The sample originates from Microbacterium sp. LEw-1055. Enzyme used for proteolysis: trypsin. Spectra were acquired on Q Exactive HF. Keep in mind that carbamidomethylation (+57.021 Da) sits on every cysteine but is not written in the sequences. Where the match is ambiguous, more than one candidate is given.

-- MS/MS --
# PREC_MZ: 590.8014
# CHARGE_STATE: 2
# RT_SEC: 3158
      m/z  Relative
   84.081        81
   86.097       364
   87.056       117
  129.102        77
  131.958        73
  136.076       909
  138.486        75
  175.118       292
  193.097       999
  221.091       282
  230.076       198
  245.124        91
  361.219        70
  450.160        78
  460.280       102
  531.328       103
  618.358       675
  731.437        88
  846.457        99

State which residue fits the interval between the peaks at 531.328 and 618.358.
The peaks are 87.030 apart, matching serine (S) with residue mass 87.032.

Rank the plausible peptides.
1) GYNDISAVVSR: 0.99

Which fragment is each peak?
immonium L/I at 86.097, immonium N at 87.056, immonium Y at 136.076, y1 at 175.118, a2 at 193.097, b2 at 221.091, internal ND at 230.076, y2-NH3 at 245.124, y3 at 361.219, b4 at 450.160, y4 at 460.280, y5 at 531.328, y6 at 618.358, y7 at 731.437, y8 at 846.457

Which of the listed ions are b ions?
b2 and b4.

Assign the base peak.
m/z 193.097 is labelled a2, which refers to the first 2 residues (GY), charge 1+, minus CO.

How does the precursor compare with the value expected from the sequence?
The m/z calculates to 590.8015, so the error is -0.1 ppm.

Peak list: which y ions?
y1, y3, y4, y5, y6, y7 and y8.